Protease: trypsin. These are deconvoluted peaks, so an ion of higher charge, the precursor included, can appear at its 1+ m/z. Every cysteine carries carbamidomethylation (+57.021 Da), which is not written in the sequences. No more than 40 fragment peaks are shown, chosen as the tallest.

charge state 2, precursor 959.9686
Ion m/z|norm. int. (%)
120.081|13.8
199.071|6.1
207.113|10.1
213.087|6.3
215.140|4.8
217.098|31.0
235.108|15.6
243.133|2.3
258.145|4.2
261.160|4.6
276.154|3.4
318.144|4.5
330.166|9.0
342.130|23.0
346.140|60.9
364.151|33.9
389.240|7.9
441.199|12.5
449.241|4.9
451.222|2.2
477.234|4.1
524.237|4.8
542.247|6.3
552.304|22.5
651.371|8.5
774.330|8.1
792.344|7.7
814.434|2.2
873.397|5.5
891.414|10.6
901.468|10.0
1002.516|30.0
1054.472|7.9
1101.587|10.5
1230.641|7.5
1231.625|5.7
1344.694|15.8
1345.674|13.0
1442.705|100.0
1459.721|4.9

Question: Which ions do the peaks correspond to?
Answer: [(276.15, "y2 +EK"), (389.24, "y3 +L"), (552.30, "y4 +Y"), (651.37, "y5 +V"), (814.43, "y6 +Y"), (901.47, "y7 +S"), (1002.52, "y8 +T"), (1101.59, "y9 +V"), (1442.71, "y12 +PDE"), (235.11, "b2 +FS"), (364.15, "b3 +E"), (477.23, "b4 +L"), (258.15, "y2-H2O"), (217.10, "b2-H2O"), (346.14, "b3-H2O"), (207.11, "a2"), (449.24, "a4"), (213.09, "PD internal"), (215.14, "EL-CO internal"), (243.13, "EL internal"), (330.17, "SEL internal"), (342.13, "PDE internal"), (441.20, "PDEV internal"), (451.22, "VTSY internal"), (542.25, "PDEVT internal"), (120.08, "immonium F")]

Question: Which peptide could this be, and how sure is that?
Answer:
1. FSELPDEVTSYVYLEK, 0.99

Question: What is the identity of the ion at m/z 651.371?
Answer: The ion at m/z 651.371 is y5, corresponding to the last 5 residues (VYLEK), charge 1+.